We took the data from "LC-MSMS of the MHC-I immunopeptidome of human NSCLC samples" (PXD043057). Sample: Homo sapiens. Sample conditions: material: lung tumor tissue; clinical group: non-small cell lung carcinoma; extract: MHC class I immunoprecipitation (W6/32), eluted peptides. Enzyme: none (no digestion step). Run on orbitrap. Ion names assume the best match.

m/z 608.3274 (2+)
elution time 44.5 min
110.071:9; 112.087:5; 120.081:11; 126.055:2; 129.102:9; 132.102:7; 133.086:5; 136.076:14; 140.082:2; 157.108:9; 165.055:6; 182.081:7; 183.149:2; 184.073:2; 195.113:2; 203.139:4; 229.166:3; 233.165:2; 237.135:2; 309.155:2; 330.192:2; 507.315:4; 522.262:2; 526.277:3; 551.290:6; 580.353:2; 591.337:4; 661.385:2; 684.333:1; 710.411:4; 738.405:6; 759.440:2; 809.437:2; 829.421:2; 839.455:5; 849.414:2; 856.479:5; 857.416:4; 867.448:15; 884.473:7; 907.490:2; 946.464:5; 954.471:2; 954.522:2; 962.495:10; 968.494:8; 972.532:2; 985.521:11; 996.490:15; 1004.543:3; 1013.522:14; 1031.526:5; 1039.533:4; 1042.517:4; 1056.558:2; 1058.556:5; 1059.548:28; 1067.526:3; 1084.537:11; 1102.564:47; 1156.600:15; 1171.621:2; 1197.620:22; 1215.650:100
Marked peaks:
immonium R-NH3	112.087
immonium F	120.081
y1	132.102
y2	203.139
b2-NH3	237.135
b4	507.315
b5-NH3	591.337
b6-NH3	738.405
a7	856.479
b7-NH3	867.448
b7	884.473
y8	962.495
a8	985.521
b8-NH3	996.490
b8	1013.522
y9-NH3	1042.517
y9	1059.548
b9-NH3	1067.526
precursor	1215.650
Suggested sequence: RPPRTFEEAL
Est. probability: 99%
Modifications: none; Theoretical neutral mass: 1214.6408 Da; Explained intensity: 50%; Bond coverage: 6 of 9; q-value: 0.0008; Residues whose order the peaks leave open: P3-R4, T5-E7